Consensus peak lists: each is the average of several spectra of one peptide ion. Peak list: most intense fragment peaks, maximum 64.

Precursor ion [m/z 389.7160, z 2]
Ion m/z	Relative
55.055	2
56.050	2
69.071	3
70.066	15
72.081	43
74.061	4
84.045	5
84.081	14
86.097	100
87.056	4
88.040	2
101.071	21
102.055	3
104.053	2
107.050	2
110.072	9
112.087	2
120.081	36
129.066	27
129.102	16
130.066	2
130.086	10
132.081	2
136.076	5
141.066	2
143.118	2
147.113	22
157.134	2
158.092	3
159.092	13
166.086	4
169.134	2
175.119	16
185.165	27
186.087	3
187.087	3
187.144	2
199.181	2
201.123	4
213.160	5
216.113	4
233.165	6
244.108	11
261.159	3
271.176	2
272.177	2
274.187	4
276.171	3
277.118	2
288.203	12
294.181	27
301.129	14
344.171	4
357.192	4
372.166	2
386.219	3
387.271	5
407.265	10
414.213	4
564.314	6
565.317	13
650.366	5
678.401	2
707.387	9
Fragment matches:
y1 +K	147.113
y2 +F	294.181
y3 +I	407.265
y5 +GW	650.366
y6 +G	707.387
b2 +AG	129.066
b3 +G	186.087
b4 +W	372.166
y1-H2O	129.102
y1-NH3	130.086
y2-H2O	276.171
a2	101.071
a3	158.092
a4	344.171
int GW-CO	216.113
int IF-CO	233.165
int GW	244.108
int IF	261.159
int GGW	301.129
int GWI	357.192
int GGWI	414.213
imm K-NH3	84.081
imm L/I	86.097
imm F	120.081
imm W	159.092
Best hit: AGGWIFK (confidence 99%)
Mods: none; Molecular formula: C39H55N9O8; Matched intensity: 62%; Species: Escherichia coli

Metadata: This one is from Escherichia coli. MS/MS fragmentation: HCD.